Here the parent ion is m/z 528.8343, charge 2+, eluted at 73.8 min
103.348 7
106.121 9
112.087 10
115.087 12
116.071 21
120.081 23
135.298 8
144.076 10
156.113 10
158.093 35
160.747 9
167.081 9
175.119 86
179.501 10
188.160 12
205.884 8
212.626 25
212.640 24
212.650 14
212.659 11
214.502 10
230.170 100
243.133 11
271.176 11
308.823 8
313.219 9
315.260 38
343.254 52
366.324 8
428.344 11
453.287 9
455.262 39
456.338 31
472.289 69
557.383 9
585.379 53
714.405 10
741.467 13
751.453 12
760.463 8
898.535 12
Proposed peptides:
  [TMT6plex]-LETLPVR (25%)
  [TMT6plex]-LELPLSR (10%)
The fragments do not clearly separate these candidates.
Observed mass: 1055.654 Da
Annotation under the best match: whole tag at 230.17, y1 at 175.12, b2 at 472.29, y5 at 585.38, b1 at 343.25, a1 at 315.26, y1-NH3 at 158.09, y6 at 714.41, imm. R-NH3 at 112.09

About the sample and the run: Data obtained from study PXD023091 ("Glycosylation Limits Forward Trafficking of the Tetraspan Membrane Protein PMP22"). Sample from Homo sapiens. Sample details: strain: HEK293; material: cell lysate; treatment: anti-myc co-immunoprecipitation (PMP22 bait); extract: anti-myc immunoprecipitate; method: TMT 6-plex, MudPIT LC-MS/MS. The digesting enzyme was trypsin. Fragmentation: HCD.